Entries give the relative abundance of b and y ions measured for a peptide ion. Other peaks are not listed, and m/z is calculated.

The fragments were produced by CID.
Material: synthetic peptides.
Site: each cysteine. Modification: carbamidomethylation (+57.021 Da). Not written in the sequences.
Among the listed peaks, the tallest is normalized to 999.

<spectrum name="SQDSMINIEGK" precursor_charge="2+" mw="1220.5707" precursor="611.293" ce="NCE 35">
<mz_array>204.134 216.098 280.656 331.125 333.177 337.198 418.157 446.234 446.261 503.747 549.197 560.304 567.777 662.281 673.388 776.324 804.428 889.408 891.460 1006.487 1018.451 1075.472 1134.546</mz_array>
<intensity_array>84 171 1 124 166 1 54 90 90 8 96 394 30 122 439 48 215 155 327 999 141 21 1</intensity_array>
<ion>"y2" "b2" "y5++" "b3" "y3" "y6++" "b4" "y8++" "y4" "y9++" "b5" "y5" "y10++" "b6" "y6" "b7" "y7" "b8" "y8" "y9" "b9" "b10" "y10"</ion>
</spectrum>

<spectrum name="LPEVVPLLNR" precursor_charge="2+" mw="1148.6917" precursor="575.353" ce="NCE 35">
<mz_array>175.119 211.144 289.162 306.695 340.187 356.229 402.246 405.763 439.255 470.285 515.330 518.811 538.324 612.383 635.376 711.451 748.460 810.520 861.544 939.562 975.587 1036.615</mz_array>
<intensity_array>10 43 39 39 60 15 51 8 133 21 31 614 414 999 12 248 40 133 36 128 8 18</intensity_array>
<ion>"y1" "b2" "y2" "y5++" "b3" "y6++" "y3" "y7++" "b4" "y8++" "y4" "y9++" "b5" "y5" "b6" "y6" "b7" "y7" "b8" "y8" "b9" "y9"</ion>
</spectrum>

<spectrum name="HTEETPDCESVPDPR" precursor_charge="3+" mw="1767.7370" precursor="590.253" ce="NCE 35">
<mz_array>175.119 194.103 239.114 242.629 249.103 272.172 292.164 299.627 335.680 348.153 368.156 387.199 400.201 405.667 484.251 497.199 550.203 583.320 598.247 643.254 670.352 691.780 695.299 701.301 749.294 797.820 799.394 810.326 816.346 959.425 970.357 1074.452 1099.400 1171.505 1186.432 1285.500 1497.580</mz_array>
<intensity_array>14 3 1 59 4 328 9 3 7 4 5 17 11 8 999 46 98 82 46 461 86 22 14 7 76 19 26 30 6 5 10 2 13 1 17 59 1</intensity_array>
<ion>"y1" "y3++" "b2" "y4++" "b4++" "y2" "y5++" "b5++" "y6++" "b6++" "b3" "y3" "y7++" "b7++" "y4" "b4" "b9++" "y5" "b5" "b11++" "y6" "b12++" "b6" "y12++" "b13++" "b14++" "y7" "b7" "y14++" "y8" "b8" "y9" "b9" "y10" "b10" "b11" "b13"</ion>
</spectrum>

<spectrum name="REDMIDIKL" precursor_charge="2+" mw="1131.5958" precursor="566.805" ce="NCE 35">
<mz_array>260.197 286.151 301.200 323.155 366.720 373.281 380.668 401.178 424.233 437.210 488.755 501.258 532.218 601.392 645.302 732.432 760.329 847.459 873.413 976.502 1001.508</mz_array>
<intensity_array>99 7 4 9 3 299 17 59 61 18 15 233 36 5 58 47 716 3 999 3 50</intensity_array>
<ion>"y2" "b2" "y5++" "b5++" "y6++" "y3" "b6++" "b3" "y7++" "b7++" "y8++" "b8++" "b4" "y5" "b5" "y6" "b6" "y7" "b7" "y8" "b8"</ion>
</spectrum>

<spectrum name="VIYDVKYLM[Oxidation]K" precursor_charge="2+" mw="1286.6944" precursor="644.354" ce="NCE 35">
<mz_array>213.160 294.148 349.699 359.710 376.223 399.233 407.232 456.747 491.250 538.278 570.296 571.302 590.318 594.820 698.391 718.413 797.459 881.477 912.486 994.561 1075.549 1141.596 1188.633</mz_array>
<intensity_array>78 37 10 1 21 113 38 26 114 999 216 34 71 218 193 16 176 40 190 53 498 47 5</intensity_array>
<ion>"b2" "y2" "y5++" "b6++" "b3" "y6++" "y3" "y7++" "b4" "y8++" "y4" "b9++" "b5" "y9++" "y5" "b6" "y6" "b7" "y7" "b8" "y8" "b9" "y9"</ion>
</spectrum>

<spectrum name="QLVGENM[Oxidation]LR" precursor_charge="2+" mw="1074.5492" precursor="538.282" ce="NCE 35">
<mz_array>175.119 242.150 275.144 288.203 339.666 341.218 368.176 398.240 417.711 435.238 474.253 527.282 549.281 641.325 678.324 735.345 788.361 834.414 901.445 947.498</mz_array>
<intensity_array>61 126 3 98 1 173 108 8 589 81 20 28 521 5 109 999 10 407 23 6</intensity_array>
<ion>"y1" "b2" "y4++" "y2" "y5++" "b3" "y6++" "b4" "y7++" "y3" "y8++" "b5" "y4" "b6" "y5" "y6" "b7" "y7" "b8" "y8"</ion>
</spectrum>